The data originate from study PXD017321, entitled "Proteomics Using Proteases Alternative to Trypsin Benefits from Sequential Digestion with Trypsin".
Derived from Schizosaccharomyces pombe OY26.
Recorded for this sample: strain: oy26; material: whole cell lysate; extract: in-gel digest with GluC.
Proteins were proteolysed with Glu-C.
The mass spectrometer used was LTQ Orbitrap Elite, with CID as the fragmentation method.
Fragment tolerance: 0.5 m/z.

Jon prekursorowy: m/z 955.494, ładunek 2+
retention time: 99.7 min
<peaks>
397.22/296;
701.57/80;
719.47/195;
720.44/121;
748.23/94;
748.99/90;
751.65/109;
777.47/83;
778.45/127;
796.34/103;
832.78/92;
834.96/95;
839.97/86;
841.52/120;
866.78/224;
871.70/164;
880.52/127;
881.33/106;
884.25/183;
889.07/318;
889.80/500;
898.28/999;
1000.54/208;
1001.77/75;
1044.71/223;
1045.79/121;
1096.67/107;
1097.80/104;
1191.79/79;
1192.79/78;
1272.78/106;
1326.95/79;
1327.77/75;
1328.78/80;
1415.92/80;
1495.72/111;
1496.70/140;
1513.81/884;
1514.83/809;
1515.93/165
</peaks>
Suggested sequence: IQYGKEPNNPWSVPALP (90%)
Mods: none; Elemental formula: C89H132N22O25; Calculated mass: 1908.9734 Da; Explained intensity: 61%; Backbone bonds with an ion: 6 of 16; Protein: Branched-chain-amino-acid aminotransferase, mitochondrial (eca39, O14370); Measured neutral mass: 1908.973 Da; Cleavage: one end was not made by the enzyme; Order taken from the database: I1-Q2, Y3-E6, P7-N9, P10-V13, P14-A15
Peak assignments: b16++ at 898.28, b13+ at 1513.81, b13+ isotope at 1514.83, b16-H2O++ at 889.07, y4+ at 397.22, y8+ at 866.78, b9+ at 1044.71, b6+ at 719.47, b13-NH3+ at 1496.70, b9+ isotope at 1045.79, b15++ at 841.52, b13-H2O+ at 1495.72, y7-H2O+ at 751.65, y15++ at 834.96, b6-H2O+ at 701.57, y11+ at 1191.79